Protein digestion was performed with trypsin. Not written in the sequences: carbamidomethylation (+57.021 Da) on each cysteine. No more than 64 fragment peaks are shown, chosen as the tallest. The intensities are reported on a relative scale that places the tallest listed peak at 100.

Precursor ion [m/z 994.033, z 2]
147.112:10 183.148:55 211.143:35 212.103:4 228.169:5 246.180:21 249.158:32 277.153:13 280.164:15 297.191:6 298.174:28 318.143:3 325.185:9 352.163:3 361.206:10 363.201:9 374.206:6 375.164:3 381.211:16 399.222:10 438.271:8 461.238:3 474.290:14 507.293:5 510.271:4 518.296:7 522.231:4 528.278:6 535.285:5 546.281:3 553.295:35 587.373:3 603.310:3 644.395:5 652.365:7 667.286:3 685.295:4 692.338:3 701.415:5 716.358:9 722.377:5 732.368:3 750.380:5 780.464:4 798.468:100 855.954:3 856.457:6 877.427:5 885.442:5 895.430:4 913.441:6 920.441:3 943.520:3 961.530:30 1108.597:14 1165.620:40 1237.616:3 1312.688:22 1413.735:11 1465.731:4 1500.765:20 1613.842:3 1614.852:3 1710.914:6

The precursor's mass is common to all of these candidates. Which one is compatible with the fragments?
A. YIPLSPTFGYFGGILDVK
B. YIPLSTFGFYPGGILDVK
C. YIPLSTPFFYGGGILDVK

The answer is B. b and y ion matches: 14 for A, 19 for B and 15 for C.

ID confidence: 0.99
Marked peaks: y_1 at 147.112, IP-CO internal at 183.148, IP internal at 211.143, PGG internal at 212.103, y_2-H2O at 228.169, y_2 at 246.180, a_2 at 249.158, b_2 at 277.153, PLS-H2O internal at 280.164, PLS internal at 298.174, YPG internal at 318.143, PGGI internal at 325.185, FGF internal at 352.163, y_3 at 361.206, b_3 at 374.206, YPGG internal at 375.164, PLST internal at 399.222, PGGIL internal at 438.271, y_4 at 474.290, PGGILD internal at 553.295, y_5 at 587.373, PLSTFG internal at 603.310, y_6 at 644.395, y_7 at 701.415, y_8-H2O at 780.464, y_8 at 798.468, y_16²⁺ at 855.954, y_16²⁺ 13C at 856.457, y_9-H2O at 943.520, y_9 at 961.530, y_10 at 1108.597, y_11 at 1165.620, y_12 at 1312.688, y_13 at 1413.735, y_14 at 1500.765, y_15 at 1613.842, y_15 13C at 1614.852, y_16 at 1710.914